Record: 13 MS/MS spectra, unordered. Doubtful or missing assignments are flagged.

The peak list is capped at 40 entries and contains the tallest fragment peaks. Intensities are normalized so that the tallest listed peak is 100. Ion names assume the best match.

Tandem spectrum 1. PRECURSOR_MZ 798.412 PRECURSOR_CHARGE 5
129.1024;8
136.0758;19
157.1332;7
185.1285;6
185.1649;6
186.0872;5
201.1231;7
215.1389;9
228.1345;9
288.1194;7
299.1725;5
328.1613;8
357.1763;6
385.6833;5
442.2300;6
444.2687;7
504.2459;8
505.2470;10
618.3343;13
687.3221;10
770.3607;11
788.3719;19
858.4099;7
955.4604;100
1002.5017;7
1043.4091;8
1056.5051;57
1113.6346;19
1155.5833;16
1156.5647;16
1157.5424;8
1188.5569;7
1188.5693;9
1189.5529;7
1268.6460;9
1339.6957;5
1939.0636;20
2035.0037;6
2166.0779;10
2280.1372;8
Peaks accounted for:
858.4099,y8
955.4604,y9
1056.5051,y10
1155.5833,y11
1268.6460,y12
1339.6957,y13
687.3221,b6
788.3719,b7
1002.5017,b9
1188.5693,b11
2166.0779,b21
2280.1372,b22
770.3607,b7-H2O
385.6833,b7-H2O 2+
442.2300,b8-H2O 2+
2035.0037,b20-H2O
157.1332,AI-CO internal
185.1285,AI internal
186.0872,GQ internal
201.1231,VT internal
215.1389,TI internal
228.1345,QV internal
288.1194,TDA internal
299.1725,IGQ internal
328.1613,NAAA internal
357.1763,DAIG internal
Best candidate: RDQVGMTITDAIGQSVAHTAINLNAAAIVTPTESGHTAR 0.90

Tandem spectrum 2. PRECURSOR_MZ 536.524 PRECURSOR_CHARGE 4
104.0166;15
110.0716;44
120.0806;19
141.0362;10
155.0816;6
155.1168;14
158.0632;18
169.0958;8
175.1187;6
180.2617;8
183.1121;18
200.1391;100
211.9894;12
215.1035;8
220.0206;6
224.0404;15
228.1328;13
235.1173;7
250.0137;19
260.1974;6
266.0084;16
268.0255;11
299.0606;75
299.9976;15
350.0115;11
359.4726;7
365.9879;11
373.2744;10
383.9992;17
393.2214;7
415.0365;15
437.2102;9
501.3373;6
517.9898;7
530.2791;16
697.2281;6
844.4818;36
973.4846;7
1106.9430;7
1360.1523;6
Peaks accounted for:
175.1187,y1
393.2214,y3
530.2791,y4
973.4846,y8
215.1035,b2
110.0716,H immonium
120.0806,F immonium
Best candidate: VDAIHPGYGFLSENIHFAR 0.90

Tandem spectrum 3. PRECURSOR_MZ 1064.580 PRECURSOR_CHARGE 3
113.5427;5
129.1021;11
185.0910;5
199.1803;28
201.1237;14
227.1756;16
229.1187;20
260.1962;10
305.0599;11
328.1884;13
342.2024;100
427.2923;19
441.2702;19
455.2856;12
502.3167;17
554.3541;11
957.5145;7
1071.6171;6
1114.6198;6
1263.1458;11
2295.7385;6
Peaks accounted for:
260.1962,y2
502.3167,y4
957.5145,y9
227.1756,b2
342.2024,b3
455.2856,b4
554.3541,b5
129.1021,y1-H2O
199.1803,a2
427.2923,a4
185.0910,PS internal
201.1237,TV internal
229.1187,ID internal
328.1884,DIV internal
441.2702,IDIV internal
Best candidate: LIDIVNPTPQTVDALM[+15.9949]RLDLPSGVDIEIK 0.90

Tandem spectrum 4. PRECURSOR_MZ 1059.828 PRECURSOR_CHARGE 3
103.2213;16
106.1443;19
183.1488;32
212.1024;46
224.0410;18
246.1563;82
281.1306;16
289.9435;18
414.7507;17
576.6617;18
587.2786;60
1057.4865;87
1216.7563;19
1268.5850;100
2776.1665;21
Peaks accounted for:
246.1563,y2
587.2786,y5
1057.4865,y9
1268.5850,y11
212.1024,NP internal
Best candidate: EMVQSM[+15.9949]AKDPIIFAM[+15.9949]ANPNPEIMPEDAR 0.30; or EM[+15.9949]VQSMAKDPIIFAM[+15.9949]ANPNPEIMPEDAR 0.15; or EM[+15.9949]VQSM[+15.9949]AKDPIIFAMANPNPEIMPEDAR 0.15
The fragments leave the site open.

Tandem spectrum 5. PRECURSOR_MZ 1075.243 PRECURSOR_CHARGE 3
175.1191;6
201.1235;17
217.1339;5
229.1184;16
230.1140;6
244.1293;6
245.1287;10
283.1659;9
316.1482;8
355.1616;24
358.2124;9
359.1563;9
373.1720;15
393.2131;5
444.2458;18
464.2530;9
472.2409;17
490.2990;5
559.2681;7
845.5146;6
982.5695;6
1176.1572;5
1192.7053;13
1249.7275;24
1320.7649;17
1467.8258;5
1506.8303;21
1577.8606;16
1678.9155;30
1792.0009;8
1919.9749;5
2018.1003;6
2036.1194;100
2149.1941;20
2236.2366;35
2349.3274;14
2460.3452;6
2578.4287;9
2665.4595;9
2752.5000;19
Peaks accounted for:
175.1191,y1
490.2990,y4
845.5146,y7
982.5695,y8
1192.7053,y10
1249.7275,y11
1320.7649,y12
1506.8303,y14
1577.8606,y15
1678.9155,y16
1792.0009,y17
2036.1194,y19
2149.1941,y20
2236.2366,y21
2349.3274,y22
2578.4287,y24
2665.4595,y25
2752.5000,y26
229.1184,b2
316.1482,b3
373.1720,b4
472.2409,b5
559.2681,b6
2018.1003,y19-H2O
2460.3452,y23-NH3
355.1616,b4-H2O
201.1235,a2
444.2458,a5
217.1339,PF-CO internal
230.1140,TQ internal
244.1293,SGV internal
245.1287,PF internal
358.2124,LPF internal
359.1563,TAGE internal
Best candidate: DLSGVSSTQISLPFITAGEAGPLHLELTLTR 0.99

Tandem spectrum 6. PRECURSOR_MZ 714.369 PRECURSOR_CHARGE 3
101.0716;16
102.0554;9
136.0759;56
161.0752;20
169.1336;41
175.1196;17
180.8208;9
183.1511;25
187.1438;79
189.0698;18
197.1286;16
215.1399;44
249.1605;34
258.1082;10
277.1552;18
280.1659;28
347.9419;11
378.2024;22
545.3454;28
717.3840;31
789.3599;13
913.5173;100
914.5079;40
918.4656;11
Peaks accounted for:
175.1196,y1
545.3454,y5
717.3840,y7
913.5173,y9
189.0698,b2
161.0752,a2
102.0554,E immonium
Best candidate: GMEAVDTGAPISVPVGDVTLGR 0.60

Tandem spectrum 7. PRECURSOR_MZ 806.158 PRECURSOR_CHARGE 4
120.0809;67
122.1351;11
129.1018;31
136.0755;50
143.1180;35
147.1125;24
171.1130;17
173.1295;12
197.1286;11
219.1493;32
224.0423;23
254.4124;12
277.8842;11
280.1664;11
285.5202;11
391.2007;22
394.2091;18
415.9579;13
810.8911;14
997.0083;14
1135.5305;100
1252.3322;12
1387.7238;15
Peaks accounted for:
147.1125,y1
1135.5305,y10
810.8911,y15 2+
171.1130,b2
391.2007,b4
1387.7238,b16
129.1018,y1-H2O
143.1180,a2
136.0755,Y immonium
Best candidate: GIGYLGVGISGGEVGALTGPSIMPGGDRDVYEK 0.60

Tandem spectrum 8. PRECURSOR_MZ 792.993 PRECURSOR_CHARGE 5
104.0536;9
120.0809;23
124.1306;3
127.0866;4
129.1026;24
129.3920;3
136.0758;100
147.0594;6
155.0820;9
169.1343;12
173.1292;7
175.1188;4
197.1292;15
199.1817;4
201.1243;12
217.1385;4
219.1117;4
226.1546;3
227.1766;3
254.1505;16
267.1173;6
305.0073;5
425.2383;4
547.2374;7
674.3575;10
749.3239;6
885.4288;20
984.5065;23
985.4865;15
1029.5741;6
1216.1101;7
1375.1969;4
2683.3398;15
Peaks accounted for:
175.1188,y1
674.3575,y6
1029.5741,y9
2683.3398,y24
201.1243,b2
885.4288,b9
984.5065,b10
254.1505,b3-H2O
173.1292,a2
127.0866,GP-CO internal
155.0820,GP internal
169.1343,PV-CO internal
197.1292,PV internal
226.1546,KP internal
425.2383,PVID internal
104.0536,M immonium
136.0758,Y immonium
Best candidate: VTAKPDSADVYMGPVIDQGSYDKIMSYIEIGKQEGR 0.60

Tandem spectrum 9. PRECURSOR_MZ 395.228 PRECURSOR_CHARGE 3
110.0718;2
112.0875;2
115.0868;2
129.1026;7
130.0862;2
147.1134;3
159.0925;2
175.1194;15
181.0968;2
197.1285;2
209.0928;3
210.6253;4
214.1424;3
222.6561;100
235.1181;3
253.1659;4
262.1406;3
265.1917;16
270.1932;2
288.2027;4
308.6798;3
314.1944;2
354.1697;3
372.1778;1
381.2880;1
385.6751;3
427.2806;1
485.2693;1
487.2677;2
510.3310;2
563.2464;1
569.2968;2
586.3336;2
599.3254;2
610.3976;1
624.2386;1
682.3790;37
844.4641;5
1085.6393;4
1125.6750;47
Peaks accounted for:
175.1194,y1
487.2677,y5
586.3336,y6
235.1181,b2
372.1778,b3
485.2693,b4
569.2968,y6-NH3
682.3790,y7-NH3
354.1697,b3-H2O
110.0718,H immonium
112.0875,R-NH3 immonium
Best candidate: HPHIIVGTPGR 0.99

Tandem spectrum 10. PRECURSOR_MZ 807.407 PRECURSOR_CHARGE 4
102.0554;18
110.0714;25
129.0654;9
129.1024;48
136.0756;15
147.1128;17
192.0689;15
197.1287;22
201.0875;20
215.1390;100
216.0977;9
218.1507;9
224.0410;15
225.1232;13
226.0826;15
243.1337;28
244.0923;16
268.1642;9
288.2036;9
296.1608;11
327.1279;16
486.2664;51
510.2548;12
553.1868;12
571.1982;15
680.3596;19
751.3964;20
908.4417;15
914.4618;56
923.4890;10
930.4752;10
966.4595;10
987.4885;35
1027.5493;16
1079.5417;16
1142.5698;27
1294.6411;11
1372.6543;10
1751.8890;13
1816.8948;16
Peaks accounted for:
147.1128,y1
486.2664,y5
930.4752,y9
987.4885,y10
908.4417,y19 2+
243.1337,b2
914.4618,b28 3+
129.1024,y1-H2O
923.4890,y10-CH4SO
1751.8890,y19-CH4SO
225.1232,b2-H2O
296.1608,b3-H2O
966.4595,b9-H2O
1079.5417,b10-H2O
1294.6411,b13-H2O
102.0554,a1
215.1390,a2
129.0654,GA internal
201.0875,AE internal
216.0977,GTG internal
226.0826,GGE-H2O internal
244.0923,GGE internal
110.0714,H immonium
Best candidate: ELAESGIHFIGTGVSGGEEGALKGPSIM[+15.9949]PGGQK 0.60

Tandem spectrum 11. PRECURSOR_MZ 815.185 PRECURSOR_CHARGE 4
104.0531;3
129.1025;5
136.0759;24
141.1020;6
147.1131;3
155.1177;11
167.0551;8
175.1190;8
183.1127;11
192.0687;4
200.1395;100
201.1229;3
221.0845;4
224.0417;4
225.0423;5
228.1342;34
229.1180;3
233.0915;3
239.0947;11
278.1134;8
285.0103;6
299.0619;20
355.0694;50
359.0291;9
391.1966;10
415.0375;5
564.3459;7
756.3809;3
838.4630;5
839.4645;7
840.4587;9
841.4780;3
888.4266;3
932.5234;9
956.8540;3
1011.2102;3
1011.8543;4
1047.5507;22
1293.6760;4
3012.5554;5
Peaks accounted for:
175.1190,y1
564.3459,y4
932.5234,y7
1047.5507,y8
228.1342,b2
391.1966,b3
3012.5554,y25-H2O
200.1395,a2
183.1127,VT-H2O internal
201.1229,VT internal
229.1180,DL internal
278.1134,YN internal
104.0531,M immonium
136.0759,Y immonium
Best candidate: NIYNMQVVTIPTNRPVVRDDRPDLIYR 0.60

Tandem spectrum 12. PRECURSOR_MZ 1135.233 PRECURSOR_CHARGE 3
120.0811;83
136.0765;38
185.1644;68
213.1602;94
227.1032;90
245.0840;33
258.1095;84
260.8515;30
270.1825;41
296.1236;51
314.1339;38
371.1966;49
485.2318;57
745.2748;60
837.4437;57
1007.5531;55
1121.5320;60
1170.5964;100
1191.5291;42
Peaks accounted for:
837.4437,y7
1007.5531,y9
1170.5964,y10
213.1602,b2
270.1825,b3
185.1644,a2
227.1032,PE internal
258.1095,QE internal
296.1236,PES-H2O internal
314.1339,PES internal
371.1966,LQE internal
120.0811,F immonium
136.0765,Y immonium
Best candidate: LVGLGEKVDDLQEFDPESYVYGLFSDLVEK 0.60

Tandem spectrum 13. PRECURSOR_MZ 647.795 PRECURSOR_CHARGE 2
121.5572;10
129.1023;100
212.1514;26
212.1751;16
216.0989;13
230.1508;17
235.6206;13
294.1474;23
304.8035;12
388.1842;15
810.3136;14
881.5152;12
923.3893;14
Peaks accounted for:
294.1474,y2
810.3136,y6
923.3893,y7
129.1023,y1-H2O
230.1508,y2-CH4SO
216.0989,a2
Best candidate: NEKLEEEEM[+15.9949]K 0.90

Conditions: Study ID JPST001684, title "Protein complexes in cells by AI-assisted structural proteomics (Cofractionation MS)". Source organism: Bacillus subtilis subsp. subtilis str. 168. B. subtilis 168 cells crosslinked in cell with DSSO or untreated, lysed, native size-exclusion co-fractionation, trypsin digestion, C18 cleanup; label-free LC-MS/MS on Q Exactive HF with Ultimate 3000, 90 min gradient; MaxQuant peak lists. Digestion was done with trypsin.